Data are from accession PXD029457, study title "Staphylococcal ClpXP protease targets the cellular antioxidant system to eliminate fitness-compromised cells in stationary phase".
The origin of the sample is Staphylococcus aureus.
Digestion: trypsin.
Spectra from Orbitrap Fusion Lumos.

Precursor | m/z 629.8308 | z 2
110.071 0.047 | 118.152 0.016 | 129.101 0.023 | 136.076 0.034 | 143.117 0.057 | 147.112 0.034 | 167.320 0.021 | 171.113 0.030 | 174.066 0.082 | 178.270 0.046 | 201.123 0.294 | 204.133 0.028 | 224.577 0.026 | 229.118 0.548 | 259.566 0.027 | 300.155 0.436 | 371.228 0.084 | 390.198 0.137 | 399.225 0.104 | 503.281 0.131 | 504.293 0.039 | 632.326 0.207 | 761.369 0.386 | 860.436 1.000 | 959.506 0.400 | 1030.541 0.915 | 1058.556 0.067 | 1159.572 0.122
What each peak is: y1 (147.11), y4 (390.20), y5 (503.28), y6 (632.33), y7 (761.37), y8 (860.44), y9 (959.51), y10 (1030.54), y11 (1159.57), b2 (229.12), b3 (300.16), b4 (399.23), y1-H2O (129.10), a2 (201.12), a4 (371.23), int AV-CO (143.12), int AV (171.11)
Candidates:
* VEAVVEELGGEK (0.99)
Modified residues: none
Elemental formula: C54H91N13O21
Calculated mass: 1257.6452 Da
Cleavages seen: 9 of 11
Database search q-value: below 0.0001
Species: Staphylococcus aureus
Order not fixed by the main ion series: G9-E11